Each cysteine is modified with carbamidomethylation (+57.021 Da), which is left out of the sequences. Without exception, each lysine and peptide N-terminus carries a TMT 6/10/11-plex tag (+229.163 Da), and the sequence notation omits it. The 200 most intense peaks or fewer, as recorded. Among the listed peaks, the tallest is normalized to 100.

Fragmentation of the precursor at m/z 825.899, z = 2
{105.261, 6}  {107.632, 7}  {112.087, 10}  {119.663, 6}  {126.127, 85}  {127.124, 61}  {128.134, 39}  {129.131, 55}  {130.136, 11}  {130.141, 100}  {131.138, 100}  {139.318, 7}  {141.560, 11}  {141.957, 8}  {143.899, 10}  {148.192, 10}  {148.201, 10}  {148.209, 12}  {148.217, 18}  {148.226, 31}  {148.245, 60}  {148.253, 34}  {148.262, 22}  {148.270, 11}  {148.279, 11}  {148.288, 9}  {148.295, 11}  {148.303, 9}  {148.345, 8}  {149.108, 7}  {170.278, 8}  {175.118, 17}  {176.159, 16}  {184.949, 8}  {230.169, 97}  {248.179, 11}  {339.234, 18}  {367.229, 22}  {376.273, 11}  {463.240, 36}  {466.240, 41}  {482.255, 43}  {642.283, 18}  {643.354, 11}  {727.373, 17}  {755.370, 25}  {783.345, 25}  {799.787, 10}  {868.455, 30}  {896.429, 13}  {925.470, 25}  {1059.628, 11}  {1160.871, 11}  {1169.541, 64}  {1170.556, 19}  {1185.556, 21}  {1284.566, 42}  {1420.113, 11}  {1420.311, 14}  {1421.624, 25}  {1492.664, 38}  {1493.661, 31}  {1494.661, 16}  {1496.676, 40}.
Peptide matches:
* HDCLLGMEFSGR (confidence 0.99)
Theoretical neutral mass: 1649.7857 Da
Matched intensity: 63%
Bond coverage: 8 of 11
Source protein: Fatty acid synthase (FASN, A0ABI7YDG3)
Organism: Felis catus
Stretches of unproven order: M7-E8, F9-G11
Peak identities:
R-NH3 immonium: 112.087
reporter ion: 126.127
reporter ion: 127.124
reporter ion: 128.134
reporter ion: 129.131
reporter ion: 130.136
reporter ion: 130.141
reporter ion: 131.138
y1: 175.118
intact tag: 230.169
a1: 339.234
b1: 367.229
b6++: 463.240
y4: 466.240
b2: 482.255
b3: 642.283
a4: 727.373
b4: 755.370
y7: 783.345
b5: 868.455
y8: 896.429
b6: 925.470
y10: 1169.541
b8: 1185.556
y11: 1284.566

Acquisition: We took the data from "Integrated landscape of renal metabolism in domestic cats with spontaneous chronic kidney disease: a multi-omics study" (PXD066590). Sample species: Felis catus. Sample conditions: material: kidney cortex. Proteins were digested with trypsin. Mass spectrometer used: Orbitrap Fusion Lumos.